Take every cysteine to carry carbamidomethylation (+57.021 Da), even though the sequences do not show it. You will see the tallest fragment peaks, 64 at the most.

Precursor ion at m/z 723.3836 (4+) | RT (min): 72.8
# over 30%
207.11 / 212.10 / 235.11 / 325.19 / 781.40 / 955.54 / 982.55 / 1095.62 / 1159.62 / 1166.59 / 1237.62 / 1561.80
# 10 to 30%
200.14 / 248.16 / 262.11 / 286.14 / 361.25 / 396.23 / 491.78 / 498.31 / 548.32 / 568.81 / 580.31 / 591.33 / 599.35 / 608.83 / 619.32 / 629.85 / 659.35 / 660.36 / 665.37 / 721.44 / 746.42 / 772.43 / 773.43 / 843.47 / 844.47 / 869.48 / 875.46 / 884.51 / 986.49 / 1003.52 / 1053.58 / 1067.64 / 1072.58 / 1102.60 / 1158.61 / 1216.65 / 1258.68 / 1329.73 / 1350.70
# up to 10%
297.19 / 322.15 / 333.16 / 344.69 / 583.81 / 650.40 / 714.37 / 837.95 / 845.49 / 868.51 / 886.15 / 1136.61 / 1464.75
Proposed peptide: YALSRPPVAFNLPNIAYQEFTHLTK
P(correct): 0.99
Mods: none
Molecular formula: C136H204N34O36
From protein: Basement membrane-specific heparan sulfate proteoglycan core protein (PSYICH_LOCUS13547, A0A9P0D2X8)
Location: 2968-2992
Taxon: Psylliodes chrysocephalus
Measured neutral mass: 2889.505 Da
Order not fixed by the main ion series: Y1-A2, L3-R5, P7-A9, T24-K25
Identified fragments: 248.16 is y2, 361.25 is y3, 498.31 is y4, 599.35 is y5, 746.42 is y6, 875.46 is y7, 1003.52 is y8, 1166.59 is y9, 1237.62 is y10, 619.32 is y10²⁺, 1350.70 is y11, 1464.75 is y12, 1561.80 is y13, 781.40 is y13²⁺, 837.95 is y14²⁺, 886.15 is y23³⁺, 235.11 is b2, 591.33 is b5, 344.69 is b6²⁺, 955.54 is b9, 1102.60 is b10, 1216.65 is b11, 608.83 is b11²⁺, 1329.73 is b12, 665.37 is b12²⁺, 986.49 is y8-NH3, 207.11 is a2, 212.10 is int. PN, 325.19 is int. NLP, 333.16 is int. AFN, 396.23 is int. PNIA

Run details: Organism(s): Psylliodes chrysocephalus. Conditions of this sample: material: whole body, adult females (pool of 4). The peptides result from digestion with trypsin. The peptide ions were fragmented by HCD; the mass spectrometer was Q Exactive.